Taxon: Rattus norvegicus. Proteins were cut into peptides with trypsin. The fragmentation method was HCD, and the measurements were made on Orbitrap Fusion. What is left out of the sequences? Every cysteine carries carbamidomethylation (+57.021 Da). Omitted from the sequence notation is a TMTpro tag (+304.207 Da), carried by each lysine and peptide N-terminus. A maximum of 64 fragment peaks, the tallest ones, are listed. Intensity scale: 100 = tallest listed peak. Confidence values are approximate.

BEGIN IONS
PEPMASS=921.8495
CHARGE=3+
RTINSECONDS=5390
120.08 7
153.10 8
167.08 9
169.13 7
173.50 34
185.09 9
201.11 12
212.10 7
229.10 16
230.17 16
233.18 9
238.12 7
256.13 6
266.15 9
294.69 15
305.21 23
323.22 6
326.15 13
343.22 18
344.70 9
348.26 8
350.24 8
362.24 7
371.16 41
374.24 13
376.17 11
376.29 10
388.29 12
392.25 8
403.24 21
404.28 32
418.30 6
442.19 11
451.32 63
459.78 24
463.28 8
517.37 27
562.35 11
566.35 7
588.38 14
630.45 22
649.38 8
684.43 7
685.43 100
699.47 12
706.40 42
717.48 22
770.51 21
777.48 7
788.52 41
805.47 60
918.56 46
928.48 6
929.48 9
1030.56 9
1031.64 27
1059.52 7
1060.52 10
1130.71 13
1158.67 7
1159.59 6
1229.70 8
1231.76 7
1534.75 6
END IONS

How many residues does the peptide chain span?
Residue count: 20.

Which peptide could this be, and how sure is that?
GTVSGVLLVTPNNIM[+15.9949]FDPHK
Reliability: 99%

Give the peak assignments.
- y1 +K, 451.32
- y2 +H, 588.38
- y2++, 294.69
- y3 +P, 685.43
- y3++, 343.22
- b1 +G, 362.24
- b2 +T, 463.28
- b3 +V, 562.35
- b4 +S, 649.38
- b5 +G, 706.40
- b6 +V, 805.47
- b7 +L, 918.56
- b8 +L, 1031.64
- b9 +V, 1130.71
- b10 +T, 1231.76
- y6-CH4SO, 1030.56
- a6, 777.48
- internal PN, 212.10
- internal PNN, 326.15
- imm F, 120.08
- tag ion, 305.21

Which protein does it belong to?
Oxidation resistance protein 1 (Oxr1, Q4V8B0), residues 220 to 239.

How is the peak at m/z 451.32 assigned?
At m/z 451.32 the ion is y1, which denotes the last residue (K), charge 1+.

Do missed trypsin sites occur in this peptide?
None were missed.

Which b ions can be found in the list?
b1, b2, b3, b4, b5, b6, b7, b8, b9 and b10.